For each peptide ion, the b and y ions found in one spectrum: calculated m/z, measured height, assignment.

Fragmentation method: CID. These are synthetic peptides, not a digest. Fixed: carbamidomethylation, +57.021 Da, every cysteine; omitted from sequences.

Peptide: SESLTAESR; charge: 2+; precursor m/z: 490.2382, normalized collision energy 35
175.12(1) [y1]
217.08(43) [b2]
262.15(13) [y2]
304.11(11) [b3]
382.20(4) [y7++]
391.19(19) [y3]
417.20(14) [b4]
462.23(37) [y4]
518.25(12) [b5]
563.28(62) [y5]
589.28(6) [b6]
676.36(17) [y6]
718.33(5) [b7]
763.39(100) [y7]
805.36(1) [b8]

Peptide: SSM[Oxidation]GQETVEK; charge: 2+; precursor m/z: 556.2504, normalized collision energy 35
175.07(1) [b2]
276.16(11) [y2]
322.11(4) [b3]
375.22(8) [y3]
379.13(3) [b4]
395.70(2) [y7++]
469.22(100) [y8++]
476.27(18) [y4]
507.19(13) [b5]
512.73(20) [y9++]
605.31(18) [y5]
636.23(6) [b6]
733.37(6) [y6]
737.28(3) [b7]
790.39(46) [y7]
836.35(5) [b8]
937.43(9) [y8]
965.39(10) [b9]

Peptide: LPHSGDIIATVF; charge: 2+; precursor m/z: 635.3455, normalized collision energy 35
265.15(15) [y2]
437.24(15) [y4]
452.75(22) [b9++]
503.27(37) [b10++]
530.28(41) [y10++]
550.32(4) [y5]
552.81(100) [b11++]
607.28(15) [b6]
720.37(7) [b7]
833.45(26) [b8]
904.49(30) [b9]
1005.54(44) [b10]
1104.60(11) [b11]

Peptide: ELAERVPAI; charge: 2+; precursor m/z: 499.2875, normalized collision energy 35
203.14(1) [y2]
243.13(17) [b2]
300.19(55) [y3]
314.17(11) [b3]
378.22(10) [y7++]
398.22(10) [b7++]
399.26(9) [y4]
433.74(100) [b8++]
434.77(64) [y8++]
443.21(64) [b4]
555.36(38) [y5]
599.31(2) [b5]
684.40(10) [y6]
698.38(10) [b6]
755.44(76) [y7]
866.47(14) [b8]
868.53(27) [y8]

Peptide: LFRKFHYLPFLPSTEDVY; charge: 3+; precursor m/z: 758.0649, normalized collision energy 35
281.15(1) [y2]
553.32(6) [b8++]
626.27(2) [y5]
675.38(4) [b10++]
731.92(50) [b11++]
780.45(3) [b12++]
810.35(10) [y7]
823.96(4) [b13++]
874.49(4) [b14++]
923.44(1) [y8]
939.01(10) [b15++]
996.52(100) [b16++]
1046.06(56) [b17++]
1167.56(2) [y10]

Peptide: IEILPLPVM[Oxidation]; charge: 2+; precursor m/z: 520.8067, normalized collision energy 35
166.05(5) [y1]
243.13(8) [b2]
356.22(20) [b3]
362.17(63) [y3]
469.30(68) [b4]
475.26(14) [y4]
566.35(12) [b5]
572.31(100) [y5]
679.44(55) [b6]
685.40(7) [y6]
798.48(4) [y7]
875.56(12) [b8]

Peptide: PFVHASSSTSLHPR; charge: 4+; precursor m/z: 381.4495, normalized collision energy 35
175.12(7) [y1]
205.12(14) [y3++]
237.47(5) [y6+++]
241.13(46) [b4++]
245.13(10) [b2]
261.66(6) [y4++]
266.48(1) [y7+++]
272.17(100) [y2]
276.65(23) [b5++]
295.49(1) [y8+++]
305.18(2) [y5++]
320.17(22) [b6++]
324.50(4) [y9+++]
344.20(5) [b3]
348.18(10) [y10+++]
355.70(10) [y6++]
393.87(20) [y11+++]
399.22(16) [y7++]
407.20(2) [b8++]
409.23(45) [y3]
417.88(41) [b12+++]
426.89(43) [y12+++]
442.73(43) [y8++]
450.23(4) [b13+++]
457.72(7) [b9++]
475.91(80) [y13+++]
481.26(36) [b4]
486.25(55) [y9++]
501.24(7) [b10++]
522.31(35) [y4]
557.78(1) [b11++]
590.30(10) [y11++]
609.35(10) [y5]
710.39(4) [y6]
797.43(1) [y7]
1001.47(2) [b10]

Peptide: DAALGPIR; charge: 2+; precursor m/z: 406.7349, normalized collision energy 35
187.07(15) [b2]
258.11(32) [b3]
278.18(1) [y5++]
313.70(7) [y6++]
371.19(57) [b4]
385.26(12) [y3]
428.21(8) [b5]
442.28(100) [y4]
555.36(43) [y5]
626.40(20) [y6]